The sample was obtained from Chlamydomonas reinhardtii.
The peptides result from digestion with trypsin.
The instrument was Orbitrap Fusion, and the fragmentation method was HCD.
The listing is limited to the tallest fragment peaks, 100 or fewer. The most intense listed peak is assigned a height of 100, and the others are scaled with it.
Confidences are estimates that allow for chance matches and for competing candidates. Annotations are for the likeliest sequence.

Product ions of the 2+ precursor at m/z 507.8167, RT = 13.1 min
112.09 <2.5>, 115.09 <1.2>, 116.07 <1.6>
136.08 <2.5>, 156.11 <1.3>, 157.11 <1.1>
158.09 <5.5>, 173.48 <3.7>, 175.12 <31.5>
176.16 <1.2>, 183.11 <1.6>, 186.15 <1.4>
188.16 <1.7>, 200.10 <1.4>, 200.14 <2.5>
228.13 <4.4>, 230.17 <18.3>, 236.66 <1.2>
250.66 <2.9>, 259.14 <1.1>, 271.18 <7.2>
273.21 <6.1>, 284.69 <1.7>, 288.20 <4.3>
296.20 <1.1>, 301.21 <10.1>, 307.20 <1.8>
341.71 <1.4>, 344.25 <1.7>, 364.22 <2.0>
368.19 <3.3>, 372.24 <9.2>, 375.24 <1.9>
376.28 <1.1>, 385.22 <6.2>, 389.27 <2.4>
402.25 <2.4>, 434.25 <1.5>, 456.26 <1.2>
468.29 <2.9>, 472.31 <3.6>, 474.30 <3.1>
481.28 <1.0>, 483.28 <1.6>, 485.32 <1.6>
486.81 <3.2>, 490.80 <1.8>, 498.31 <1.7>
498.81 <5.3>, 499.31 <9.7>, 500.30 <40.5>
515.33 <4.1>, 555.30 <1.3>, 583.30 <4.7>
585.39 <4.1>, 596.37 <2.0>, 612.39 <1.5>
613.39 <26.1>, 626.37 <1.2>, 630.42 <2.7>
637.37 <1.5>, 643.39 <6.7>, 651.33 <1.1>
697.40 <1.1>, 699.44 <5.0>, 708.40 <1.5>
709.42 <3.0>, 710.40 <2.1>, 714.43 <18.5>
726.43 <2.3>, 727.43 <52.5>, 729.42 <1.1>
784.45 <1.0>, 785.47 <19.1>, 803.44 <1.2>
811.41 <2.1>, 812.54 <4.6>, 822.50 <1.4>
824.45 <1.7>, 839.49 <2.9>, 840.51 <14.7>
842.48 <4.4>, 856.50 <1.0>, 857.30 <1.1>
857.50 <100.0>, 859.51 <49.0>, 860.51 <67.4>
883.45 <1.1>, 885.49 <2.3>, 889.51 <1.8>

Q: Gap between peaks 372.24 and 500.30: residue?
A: The gap comes to 128.06. The residue that fits is glutamine (Q), residue mass 128.06.

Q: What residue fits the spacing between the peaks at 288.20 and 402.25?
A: Gap of 114.05 observed, consistent with residue mass 114.04 for asparagine (N).

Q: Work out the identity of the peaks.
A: 175.12 = y1 +R; 288.20 = y2 +I; 402.25 = y3 +N; 515.33 = y4 +L; 643.39 = y5 +Q; 714.43 = y6 +A; 301.21 = b1 +[TMT6plex]-A; 372.24 = b2 +A; 500.30 = b3 +Q; 613.39 = b4 +L; 727.43 = b5 +N; 840.51 = b6 +I; 157.11 = y1-H2O; 158.09 = y1-NH3; 271.18 = y2-NH3; 385.22 = y3-NH3; 498.31 = y4-NH3; 626.37 = y5-NH3; 697.40 = y6-NH3; 483.28 = b3-NH3; 709.42 = b5-H2O; 710.40 = b5-NH3; 822.50 = b6-H2O; 273.21 = a1; 344.25 = a2; 472.31 = a3; 585.39 = a4; 699.44 = a5; 498.81 = p-H2O++; 499.31 = p-NH3++; 200.10 = internal-AQ; 200.14 = internal-LN-CO; 228.13 = internal-LN; 112.09 = immonium R-NH3; 230.17 = whole tag

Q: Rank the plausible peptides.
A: [TMT6plex]-AAQLNIR
P(correct): 0.95

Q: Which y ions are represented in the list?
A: y1, y2, y3, y4, y5 and y6.

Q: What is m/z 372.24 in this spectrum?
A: It is b2 at m/z 372.24: the first 2 residues (AA), charge 1+.